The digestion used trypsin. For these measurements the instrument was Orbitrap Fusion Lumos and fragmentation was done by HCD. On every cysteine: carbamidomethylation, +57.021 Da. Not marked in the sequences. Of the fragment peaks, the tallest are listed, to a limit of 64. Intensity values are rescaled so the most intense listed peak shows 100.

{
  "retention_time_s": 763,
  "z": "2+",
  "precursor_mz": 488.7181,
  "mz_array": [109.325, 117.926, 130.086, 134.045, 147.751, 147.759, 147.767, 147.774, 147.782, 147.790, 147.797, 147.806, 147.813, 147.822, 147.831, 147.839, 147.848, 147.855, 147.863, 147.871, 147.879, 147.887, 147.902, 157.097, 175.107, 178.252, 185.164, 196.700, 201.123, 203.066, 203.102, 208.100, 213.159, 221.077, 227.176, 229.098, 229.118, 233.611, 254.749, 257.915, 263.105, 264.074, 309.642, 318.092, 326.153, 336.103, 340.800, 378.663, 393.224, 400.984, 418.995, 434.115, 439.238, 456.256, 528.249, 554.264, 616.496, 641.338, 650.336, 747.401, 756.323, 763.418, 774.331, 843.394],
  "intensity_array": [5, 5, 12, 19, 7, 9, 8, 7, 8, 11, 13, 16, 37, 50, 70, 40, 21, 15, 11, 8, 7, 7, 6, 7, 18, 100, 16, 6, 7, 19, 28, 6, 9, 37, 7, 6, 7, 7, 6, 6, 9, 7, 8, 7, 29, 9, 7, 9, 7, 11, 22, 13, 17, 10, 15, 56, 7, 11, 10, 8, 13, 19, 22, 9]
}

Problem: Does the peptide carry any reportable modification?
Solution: No reportable modification.

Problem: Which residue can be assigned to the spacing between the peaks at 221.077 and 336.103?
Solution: It works out to 115.026, which fits aspartate (D) (residue mass 115.027).

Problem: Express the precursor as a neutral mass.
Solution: Neutral mass = 2 × (m/z − 1.00728) = 975.422 Da.

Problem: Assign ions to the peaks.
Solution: 134.045 y1 +D, 221.077 y2 +S, 336.103 y3 +D, 774.331 y7, 203.102 b2 +TT, 528.249 b5 +PPM, 641.338 b6 +L, 843.394 b8 +DS, 203.066 y2-H2O, 318.092 y3-H2O, 756.323 y7-H2O, 175.107 a2, 326.153 int(PPM), 439.238 int(PPML), 554.264 int(PPMLD)

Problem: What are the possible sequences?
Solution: TTPPMLDSD (confident, 99%)

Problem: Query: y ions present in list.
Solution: y1, y2, y3 and y7.

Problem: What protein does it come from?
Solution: Immunoglobulin heavy constant gamma 2 (IGHG2, P01859), residues 272 to 280; the same sequence is also encoded elsewhere (other genes: 1).